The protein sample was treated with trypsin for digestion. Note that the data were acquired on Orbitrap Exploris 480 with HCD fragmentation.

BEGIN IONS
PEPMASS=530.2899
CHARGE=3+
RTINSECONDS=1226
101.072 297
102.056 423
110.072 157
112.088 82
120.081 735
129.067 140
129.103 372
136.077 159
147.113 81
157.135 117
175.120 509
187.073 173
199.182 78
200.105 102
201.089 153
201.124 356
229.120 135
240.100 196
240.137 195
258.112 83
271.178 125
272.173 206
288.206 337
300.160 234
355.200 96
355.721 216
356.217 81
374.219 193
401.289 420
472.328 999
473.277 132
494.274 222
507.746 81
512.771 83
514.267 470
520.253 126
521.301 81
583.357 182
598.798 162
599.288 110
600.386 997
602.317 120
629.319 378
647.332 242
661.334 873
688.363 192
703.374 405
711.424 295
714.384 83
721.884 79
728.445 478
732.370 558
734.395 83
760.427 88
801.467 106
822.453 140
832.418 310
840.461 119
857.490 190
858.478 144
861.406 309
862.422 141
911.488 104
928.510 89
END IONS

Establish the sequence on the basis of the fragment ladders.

For precursor m/z 530.2899 and charge 3+: neutral mass 1587.848 Da.

Beginning at water plus a proton (19.018), read the y ions from the C-terminus:
y1 175.120: +156.102 = R
y2 288.206: +113.086 = L/I
y3 401.289: +113.083 = L/I
y4 472.328: +71.039 = A
y5 600.386: +128.058 = Q
y6 728.445: +128.059 = Q
y7 857.490: +129.045 = E
Difference between MH+ and the last y ion: 731.37 = residues not identified by this step

b series, reading in from the N-terminus, initial value a proton (1.007):
b(n) 514.267: +513.260 = residues not identified by this step
b(n) 661.334: +147.067 = F
b(n) 732.370: +71.036 = A
b(n) 861.406: +129.036 = E

The steps fix <513.260>FAEQQALLR, where a mass stands for residues that they leave open. Leu and Ile weigh the same, so both are written L.

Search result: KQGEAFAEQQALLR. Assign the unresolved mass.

- KQGEA: calculated 513.255, observed 513.260
The whole peptide comes to 1587.837 Da, against 1587.848 measured.

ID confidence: firm, 99%
Peak identities: {"175.120": "y1", "288.206": "y2", "401.289": "y3", "472.328": "y4", "600.386": "y5", "728.445": "y6", "857.490": "y7", "514.267": "b5", "661.334": "b6", "732.370": "b7", "861.406": "b8", "271.178": "y2-17", "583.357": "y5-17", "711.424": "y6-17", "356.217": "y6-17^2", "840.461": "y7-17", "721.884": "y13-18^2", "240.137": "b2-17", "187.073": "int GE", "200.105": "int QA", "201.089": "int EA", "240.100": "int EQ-18", "258.112": "int EQ", "101.072": "immonium Q", "102.056": "immonium E", "112.088": "immonium R-17", "120.081": "immonium F"}